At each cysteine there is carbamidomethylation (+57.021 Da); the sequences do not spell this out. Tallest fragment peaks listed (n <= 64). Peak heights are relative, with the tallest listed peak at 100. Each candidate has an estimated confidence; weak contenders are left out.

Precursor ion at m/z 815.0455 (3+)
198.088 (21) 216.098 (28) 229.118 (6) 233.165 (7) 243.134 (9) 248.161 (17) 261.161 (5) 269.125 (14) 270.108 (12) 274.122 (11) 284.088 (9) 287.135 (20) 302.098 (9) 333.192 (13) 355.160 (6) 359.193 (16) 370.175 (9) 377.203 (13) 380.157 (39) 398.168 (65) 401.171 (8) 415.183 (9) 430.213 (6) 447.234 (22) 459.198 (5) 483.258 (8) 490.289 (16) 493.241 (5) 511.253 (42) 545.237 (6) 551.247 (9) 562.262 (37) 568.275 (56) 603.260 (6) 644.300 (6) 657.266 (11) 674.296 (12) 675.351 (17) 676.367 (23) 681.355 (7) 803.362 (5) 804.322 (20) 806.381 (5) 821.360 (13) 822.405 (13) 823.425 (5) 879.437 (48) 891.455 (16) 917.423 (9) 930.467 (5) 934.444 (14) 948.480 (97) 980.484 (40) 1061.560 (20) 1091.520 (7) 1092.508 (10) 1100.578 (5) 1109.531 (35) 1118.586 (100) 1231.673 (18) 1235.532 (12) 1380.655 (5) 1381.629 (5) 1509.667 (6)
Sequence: LCNSQAFIEGDVETGFIDNWK
Estimated probability: 99%
PTMs: only the fixed ones; Elemental formula: C108H159N27O36S; Explained intensity: 36%; Organism: Sordaria macrospora; Observed mass: 2442.115 Da
Peak assignments: y2 = 333.19 | y3 = 447.23 | y4 = 562.26 | y5 = 675.35 | y6 = 822.41 | y7 = 879.44 | y8 = 980.48 | y9 = 1109.53 | y12 = 1380.66 | y13 = 1509.67 | b2 = 274.12 | b5 = 603.26 | b6 = 674.30 | b7 = 821.36 | b8 = 934.44 | b11 = 1235.53 | y3-NH3 = 430.21 | y4-NH3 = 545.24 | y9-H2O = 1091.52 | y9-NH3 = 1092.51 | b6-NH3 = 657.27 | b7-H2O = 803.36 | b8-NH3 = 917.42 | internal SQA-H2O = 269.13 | internal EGD-H2O = 284.09 | internal SQA = 287.14 | internal EGD = 302.10 | internal IEGD = 415.18

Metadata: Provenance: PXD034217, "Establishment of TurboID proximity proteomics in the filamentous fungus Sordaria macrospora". Origin (species): Sordaria macrospora. Recorded for this sample: material: mycelium; medium: Sordaria Westergaard's medium with 50 nM biotin and 40 mg/L arginine; time: 4 days growth; treatment: biotin boost 10 µM, 30 min; extract: biotin affinity purification (Strep-Tactin). Digest: trypsin. The instrument in this experiment was Q Exactive HF. The software merged each recognised isotope cluster into one peak at charge 1.